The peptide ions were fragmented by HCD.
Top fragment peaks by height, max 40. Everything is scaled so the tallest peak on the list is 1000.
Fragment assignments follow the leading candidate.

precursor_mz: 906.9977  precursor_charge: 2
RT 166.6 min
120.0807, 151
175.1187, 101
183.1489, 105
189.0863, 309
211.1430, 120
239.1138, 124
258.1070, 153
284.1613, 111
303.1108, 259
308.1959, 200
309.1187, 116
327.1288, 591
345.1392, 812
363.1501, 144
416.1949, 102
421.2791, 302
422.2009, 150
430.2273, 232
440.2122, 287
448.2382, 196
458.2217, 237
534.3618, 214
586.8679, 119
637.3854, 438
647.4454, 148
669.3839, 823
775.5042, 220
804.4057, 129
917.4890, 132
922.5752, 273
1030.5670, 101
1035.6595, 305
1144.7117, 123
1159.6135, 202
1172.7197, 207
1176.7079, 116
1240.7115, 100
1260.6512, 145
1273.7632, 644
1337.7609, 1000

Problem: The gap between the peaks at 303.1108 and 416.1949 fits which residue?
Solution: It works out to 113.0841, which fits leucine or isoleucine (L/I) (residue mass 113.0841).

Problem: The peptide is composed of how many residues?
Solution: Number of residues: 16.

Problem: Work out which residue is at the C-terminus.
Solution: It is methionine (M).

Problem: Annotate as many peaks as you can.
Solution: 303.1108 [y2], 416.1949 [y3], 804.4057 [y6], 917.4890 [y7], 1030.5670 [y8], 1240.7115 [y10], 1337.7609 [y11], 669.3839 [y11++], 189.0863 [b2], 363.1501 [b4], 239.1138 [y2-CH4SO], 1176.7079 [y10-CH4SO], 1273.7632 [y11-CH4SO], 637.3854 [y11-CH4SO++], 258.1070 [b3-H2O], 345.1392 [b4-H2O], 458.2217 [b5-H2O], 183.1489 [internal-IP-CO], 211.1430 [internal-IP], 308.1959 [internal-IPP], 421.2791 [internal-IPPI], 534.3618 [internal-PPIIL], 647.4454 [internal-PPIILL], 120.0807 [imm(F)]

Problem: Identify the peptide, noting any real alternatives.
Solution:
1) TSSSIPPIILLQFLHM[+15.9949] (0.99)

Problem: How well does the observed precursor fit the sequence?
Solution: The theoretical m/z is 907.0000, which gives an error of -2.6 ppm.